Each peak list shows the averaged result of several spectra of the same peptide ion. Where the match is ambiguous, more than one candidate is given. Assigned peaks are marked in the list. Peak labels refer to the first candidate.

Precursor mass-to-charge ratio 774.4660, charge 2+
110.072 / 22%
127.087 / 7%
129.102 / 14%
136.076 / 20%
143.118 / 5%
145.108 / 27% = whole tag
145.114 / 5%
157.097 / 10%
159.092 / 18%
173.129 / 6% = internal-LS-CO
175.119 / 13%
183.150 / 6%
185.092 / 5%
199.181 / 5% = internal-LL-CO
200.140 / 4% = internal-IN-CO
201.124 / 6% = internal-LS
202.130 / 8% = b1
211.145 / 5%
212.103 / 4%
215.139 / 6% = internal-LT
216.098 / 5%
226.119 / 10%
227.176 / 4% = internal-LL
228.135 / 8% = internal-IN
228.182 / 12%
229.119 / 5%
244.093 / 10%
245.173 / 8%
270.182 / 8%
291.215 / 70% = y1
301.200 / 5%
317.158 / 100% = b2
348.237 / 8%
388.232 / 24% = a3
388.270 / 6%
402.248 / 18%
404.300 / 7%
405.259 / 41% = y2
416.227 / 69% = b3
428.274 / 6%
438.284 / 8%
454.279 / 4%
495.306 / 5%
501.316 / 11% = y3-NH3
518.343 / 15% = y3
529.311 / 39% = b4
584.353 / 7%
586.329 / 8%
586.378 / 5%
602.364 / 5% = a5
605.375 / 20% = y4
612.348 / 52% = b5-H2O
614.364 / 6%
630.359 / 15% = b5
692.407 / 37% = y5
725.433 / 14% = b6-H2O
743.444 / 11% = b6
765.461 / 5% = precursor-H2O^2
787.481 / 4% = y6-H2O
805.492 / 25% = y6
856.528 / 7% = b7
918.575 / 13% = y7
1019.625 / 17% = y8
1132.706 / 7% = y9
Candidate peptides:
#1 (+144.10)-GDVLTLLSSINK(+144.10): 99%
Modified residues: an iTRAQ 4-plex tag on the N-terminus and an iTRAQ 4-plex tag on K12 | Elemental formula: C63[13C]6H122N16[15N]2O21 | Calculated mass: 1546.9174 Da | Share of listed intensity explained: 70%

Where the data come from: Source organism: Plasmodium falciparum. Method used for fragmentation: HCD.